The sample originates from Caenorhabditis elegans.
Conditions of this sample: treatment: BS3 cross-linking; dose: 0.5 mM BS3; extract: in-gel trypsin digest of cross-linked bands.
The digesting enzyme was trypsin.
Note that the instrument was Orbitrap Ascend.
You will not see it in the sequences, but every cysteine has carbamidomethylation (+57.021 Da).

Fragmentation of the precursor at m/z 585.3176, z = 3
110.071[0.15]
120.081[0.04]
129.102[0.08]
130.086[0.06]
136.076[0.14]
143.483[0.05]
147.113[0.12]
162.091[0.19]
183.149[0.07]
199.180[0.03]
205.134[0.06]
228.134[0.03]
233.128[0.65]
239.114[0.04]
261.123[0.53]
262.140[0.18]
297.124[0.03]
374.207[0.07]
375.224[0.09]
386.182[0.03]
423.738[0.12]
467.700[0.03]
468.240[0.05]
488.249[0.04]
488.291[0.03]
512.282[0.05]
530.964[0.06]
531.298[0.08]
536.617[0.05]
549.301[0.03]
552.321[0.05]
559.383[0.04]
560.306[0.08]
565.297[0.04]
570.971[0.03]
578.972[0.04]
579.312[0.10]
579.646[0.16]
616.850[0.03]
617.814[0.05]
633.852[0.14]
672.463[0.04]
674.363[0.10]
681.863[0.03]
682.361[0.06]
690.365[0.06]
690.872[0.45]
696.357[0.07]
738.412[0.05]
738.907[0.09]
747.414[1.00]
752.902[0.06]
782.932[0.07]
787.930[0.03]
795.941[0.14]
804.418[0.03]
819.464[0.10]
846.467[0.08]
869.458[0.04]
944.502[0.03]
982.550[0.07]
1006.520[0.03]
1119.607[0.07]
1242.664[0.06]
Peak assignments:
110.07	imm(H)
129.10	y_1-H2O
130.09	y_1-NH3
136.08	imm(Y)
147.11	y_1
162.09	a_1
228.13	int LN
233.13	a_2
261.12	b_2
262.14	y_2
374.21	b_3
375.22	y_3
468.24	b_7(2+)
488.25	b_4
488.29	y_8(2+)
512.28	y_4
552.32	y_9(2+)
565.30	b_9(2+)
579.31	p-H2O(3+)
579.65	p-NH3(3+)
633.85	y_10(2+)
682.36	y_11-NH3(2+)
690.37	b_11(2+)
690.87	y_11(2+)
738.41	y_12-H2O(2+)
738.91	y_12-NH3(2+)
747.41	y_12(2+)
782.93	y_13(2+)
804.42	b_13(2+)
1242.66	b_10
Interpretation: [Delta:H(2)C(2)]-YALNYQRPPLHIDK - favoured
Neutral mass: 1752.931 Da